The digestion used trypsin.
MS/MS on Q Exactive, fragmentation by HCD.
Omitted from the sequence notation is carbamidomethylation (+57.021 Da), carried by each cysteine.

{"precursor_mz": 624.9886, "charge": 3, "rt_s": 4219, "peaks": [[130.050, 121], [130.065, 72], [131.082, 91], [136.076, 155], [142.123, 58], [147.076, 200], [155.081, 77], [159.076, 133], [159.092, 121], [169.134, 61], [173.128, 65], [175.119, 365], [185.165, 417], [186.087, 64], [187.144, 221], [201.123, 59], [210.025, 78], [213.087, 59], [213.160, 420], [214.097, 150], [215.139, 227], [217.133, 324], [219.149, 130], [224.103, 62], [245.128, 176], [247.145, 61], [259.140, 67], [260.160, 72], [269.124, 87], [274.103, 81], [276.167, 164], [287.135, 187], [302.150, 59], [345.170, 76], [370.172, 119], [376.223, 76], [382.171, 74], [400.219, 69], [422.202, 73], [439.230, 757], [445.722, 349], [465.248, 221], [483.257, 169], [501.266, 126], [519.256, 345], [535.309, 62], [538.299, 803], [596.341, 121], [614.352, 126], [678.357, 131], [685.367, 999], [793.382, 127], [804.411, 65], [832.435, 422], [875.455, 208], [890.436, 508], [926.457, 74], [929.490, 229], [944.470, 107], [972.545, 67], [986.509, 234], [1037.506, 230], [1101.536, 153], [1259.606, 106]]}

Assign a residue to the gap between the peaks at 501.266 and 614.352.
The step is 113.086; leucine or isoleucine (L/I) has residue mass 113.084 and matches it.

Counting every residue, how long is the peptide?
17 amino acid residues.

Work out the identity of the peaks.
685.367 y(5) | 538.299 y(4) | 439.230 y(3) | 832.435 y(6) | 175.119 y(1) | 217.133 int PF-CO | 986.509 y(8) | 929.490 y(7) | 215.139 b(2) | 187.144 a(2) | 465.248 y(7)++ | 287.135 int TGQ | 245.128 int PF | 483.257 b(5)-H2O | 276.167 y(2) | 136.076 immonium Y | 1101.536 y(9) | 159.076 int TG | 219.149 int FV-CO | 614.352 b(6) | 501.266 b(5) | 596.341 b(6)-H2O | 944.470 b(10) | 1259.606 y(11) | 131.082 int TG-CO | 269.124 int TGQ-H2O | 274.103 int SAD | 155.081 int GP | 926.457 b(10)-H2O | 422.202 y(3)-NH3 | 400.219 b(4) | 259.140 y(2)-NH3 | 173.128 int IS-CO | 186.087 int GQ | 247.145 int FV | 201.123 int IS | 302.150 int GPF

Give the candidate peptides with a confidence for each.
ITGQTISADGPFFVYTR
Estimated probability: 0.99

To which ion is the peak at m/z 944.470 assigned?
Identity of m/z 944.470: b(10) - the first 10 residues (ITGQTISADG), charge 1+.

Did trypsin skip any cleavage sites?
Count: 0.